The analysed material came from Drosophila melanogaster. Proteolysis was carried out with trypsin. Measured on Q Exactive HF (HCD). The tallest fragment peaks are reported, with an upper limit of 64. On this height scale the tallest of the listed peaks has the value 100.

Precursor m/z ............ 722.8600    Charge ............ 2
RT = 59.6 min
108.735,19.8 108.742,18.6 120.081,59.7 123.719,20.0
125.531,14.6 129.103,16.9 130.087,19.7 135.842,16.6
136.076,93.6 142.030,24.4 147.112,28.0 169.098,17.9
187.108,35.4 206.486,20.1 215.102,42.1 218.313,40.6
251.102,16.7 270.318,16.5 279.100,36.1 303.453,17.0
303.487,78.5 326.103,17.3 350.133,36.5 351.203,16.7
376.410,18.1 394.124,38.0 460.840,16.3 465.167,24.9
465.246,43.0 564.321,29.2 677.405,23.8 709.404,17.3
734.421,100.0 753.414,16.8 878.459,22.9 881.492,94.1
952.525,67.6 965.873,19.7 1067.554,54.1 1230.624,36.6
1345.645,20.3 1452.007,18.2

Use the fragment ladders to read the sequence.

The precursor sits at m/z 722.8600 with charge 2+, so the neutral mass is 1443.705 Da.

y series, read from the C-terminus, starting from water plus a proton (19.018):
y1 147.112: +128.094 = K
y3 351.203: +204.091 = a gap that fits F + G (order open)
y4 465.246: +114.043 = N
y5 564.321: +99.075 = V
y6 677.405: +113.084 = L/I
y7 734.421: +57.016 = G
y8 881.492: +147.071 = F
y9 952.525: +71.033 = A
y10 1067.554: +115.029 = D
y11 1230.624: +163.070 = Y
y12 1345.645: +115.021 = D
From the final y ion to the whole peptide (MH+): 99.07 = V

Putting the steps together: VDYDAFGLVN[gap 204.091]K. This is not a full sequence. Mass does not tell L from I, so L stands for either.

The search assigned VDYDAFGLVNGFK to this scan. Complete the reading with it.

204.091 Da is GF, whose residues add up to 204.090.
Its calculated mass is 1443.703 Da, and the precursor gives 1443.705.

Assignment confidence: very high, 99%
Peak labels: F immonium at 120.081; y1-H2O at 129.103; y1-NH3 at 130.087; Y immonium at 136.076; y1 at 147.112; a2 at 187.108; b2 at 215.102; int DY-CO at 251.102; int DY at 279.100; int YDA at 350.133; y3 at 351.203; int DYD at 394.124; y4 at 465.246; y5 at 564.321; y6 at 677.405; y7 at 734.421; y8 at 881.492; y9 at 952.525; y10 at 1067.554; y11 at 1230.624; y12 at 1345.645